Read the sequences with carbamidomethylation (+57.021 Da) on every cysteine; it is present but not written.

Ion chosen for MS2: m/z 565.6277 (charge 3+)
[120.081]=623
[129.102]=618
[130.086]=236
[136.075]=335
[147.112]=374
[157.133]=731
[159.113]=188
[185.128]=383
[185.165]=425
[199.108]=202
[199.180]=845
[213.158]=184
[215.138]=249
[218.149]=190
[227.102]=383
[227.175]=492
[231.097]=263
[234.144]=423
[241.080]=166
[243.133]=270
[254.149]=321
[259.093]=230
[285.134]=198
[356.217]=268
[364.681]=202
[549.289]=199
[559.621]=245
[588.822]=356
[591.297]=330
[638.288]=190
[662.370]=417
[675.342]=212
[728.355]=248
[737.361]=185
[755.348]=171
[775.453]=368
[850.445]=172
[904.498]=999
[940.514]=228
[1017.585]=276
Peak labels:
y1 +K 147.112
y2 +S 234.144
y5 +LDE 591.297
y6 +H 728.355
y6++ 364.681
y8 +LV 940.514
y10++ +HV 588.822
b2 +EE 259.093
y1-H2O 129.102
y1-NH3 130.086
b2-H2O 241.080
b5-H2O 638.288
b6-H2O 737.361
b7-H2O 850.445
a2 231.097
precursor-H2O+++ 559.621
immonium F 120.081
Rank 1: EELFHVLVHLDESK
Confidence: 99%
Lower-ranked matches: none
Mods: none
Explained intensity: 38%
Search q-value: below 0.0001
Taxon: Nasonia vitripennis
Neutral mass: 1693.861 Da
Order not fixed by the main ion series: L3-F4, H5-V6, L7-V8, L10-E12

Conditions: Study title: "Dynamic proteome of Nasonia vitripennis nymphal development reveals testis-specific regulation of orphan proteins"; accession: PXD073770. The sample originates from Nasonia vitripennis. The digesting enzyme was trypsin. The instrument in this experiment was Q Exactive HF.